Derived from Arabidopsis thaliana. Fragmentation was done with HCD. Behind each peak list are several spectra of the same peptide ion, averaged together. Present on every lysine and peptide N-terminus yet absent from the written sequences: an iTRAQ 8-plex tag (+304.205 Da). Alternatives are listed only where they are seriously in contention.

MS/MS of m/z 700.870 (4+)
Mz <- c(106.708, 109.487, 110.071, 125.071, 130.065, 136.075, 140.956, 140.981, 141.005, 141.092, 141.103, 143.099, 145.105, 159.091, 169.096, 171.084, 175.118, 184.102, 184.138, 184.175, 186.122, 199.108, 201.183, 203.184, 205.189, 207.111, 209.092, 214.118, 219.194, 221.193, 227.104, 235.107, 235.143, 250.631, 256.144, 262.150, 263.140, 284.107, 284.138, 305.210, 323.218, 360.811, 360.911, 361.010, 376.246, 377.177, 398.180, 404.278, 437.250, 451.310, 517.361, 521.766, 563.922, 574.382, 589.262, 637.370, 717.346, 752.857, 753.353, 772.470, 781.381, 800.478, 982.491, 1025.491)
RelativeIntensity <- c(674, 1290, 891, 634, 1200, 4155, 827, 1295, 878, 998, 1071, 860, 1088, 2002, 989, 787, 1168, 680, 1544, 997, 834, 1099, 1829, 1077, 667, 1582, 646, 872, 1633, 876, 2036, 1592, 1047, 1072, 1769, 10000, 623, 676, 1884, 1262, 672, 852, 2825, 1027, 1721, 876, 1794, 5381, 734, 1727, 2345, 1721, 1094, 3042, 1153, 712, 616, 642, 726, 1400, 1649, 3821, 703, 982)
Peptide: VLGPEPWNVAYVEPSIRPDDSR
Confidence: secure
Theoretical neutral mass: 2799.4498 Da
Protein: Glycine--tRNA ligase, chloroplastic/mitochondrial 2 (EDD1, Q8L785)
Taxon: Arabidopsis thaliana
Residues the ladder does not order: P4-E5, P6-V9, Y11-E13, P14-R17, P18-D19
Ion assignments: {"175.118": "y1", "262.150": "y2", "377.177": "y3", "589.262": "y5", "521.766": "y9++", "717.346": "y12++", "752.857": "y13++", "404.278": "b1", "517.361": "b2", "574.382": "b3", "800.478": "b5", "1025.491": "y9-NH3", "398.180": "int. PWN", "136.075": "imm(Y)", "159.091": "imm(W)", "305.210": "whole tag", "753.353": "y13++ isotope"}